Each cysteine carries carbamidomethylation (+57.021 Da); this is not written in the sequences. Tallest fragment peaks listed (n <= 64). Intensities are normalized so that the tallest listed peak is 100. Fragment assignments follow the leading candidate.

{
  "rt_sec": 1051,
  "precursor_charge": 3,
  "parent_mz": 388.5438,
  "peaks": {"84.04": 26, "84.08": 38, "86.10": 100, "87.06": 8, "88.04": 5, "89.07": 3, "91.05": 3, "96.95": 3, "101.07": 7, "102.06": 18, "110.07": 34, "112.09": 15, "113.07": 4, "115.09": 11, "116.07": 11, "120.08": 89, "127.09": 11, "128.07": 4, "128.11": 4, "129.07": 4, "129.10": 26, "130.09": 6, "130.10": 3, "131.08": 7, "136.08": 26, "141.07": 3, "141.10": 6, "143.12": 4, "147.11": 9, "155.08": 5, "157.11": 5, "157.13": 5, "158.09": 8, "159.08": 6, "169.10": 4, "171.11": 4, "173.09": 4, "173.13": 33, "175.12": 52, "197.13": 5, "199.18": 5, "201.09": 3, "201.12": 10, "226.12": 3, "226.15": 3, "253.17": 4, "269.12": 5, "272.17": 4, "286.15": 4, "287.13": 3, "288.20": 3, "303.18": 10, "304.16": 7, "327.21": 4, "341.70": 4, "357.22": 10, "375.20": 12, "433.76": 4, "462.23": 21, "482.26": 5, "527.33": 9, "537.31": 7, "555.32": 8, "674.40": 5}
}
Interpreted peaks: 86.10 [imm(L/I)], 120.08 [imm(F)], 175.12 [y1], 173.13 [a2], 84.04 [imm(E-H2O)], 462.23 [y4], 102.06 [imm(E)], 112.09 [imm(R-NH3)], 375.20 [y3], 201.12 [b2], 357.22 [b3], 527.33 [a5], 158.09 [y1-NH3], 555.32 [b5], 304.16 [y2], 537.31 [b5-H2O], 131.08 [internal SA-CO], 159.08 [internal SA], 157.11 [y1-H2O], 482.26 [y8²⁺], 286.15 [y2-H2O], 173.09 [internal AE-CO], 141.07 [internal SA-H2O], 287.13 [y2-NH3], 201.09 [internal AE]
Candidate sequences:
#1 SIRPTFSAER	99%
PTMs: none | Theoretical neutral mass: 1162.6095 Da | Precursor mass error: +0.1 ppm | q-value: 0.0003 | Stretches of unproven order: S1-I2, P4-T5

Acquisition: Protein cleavage by trypsin. The technique used to fragment the peptides was HCD.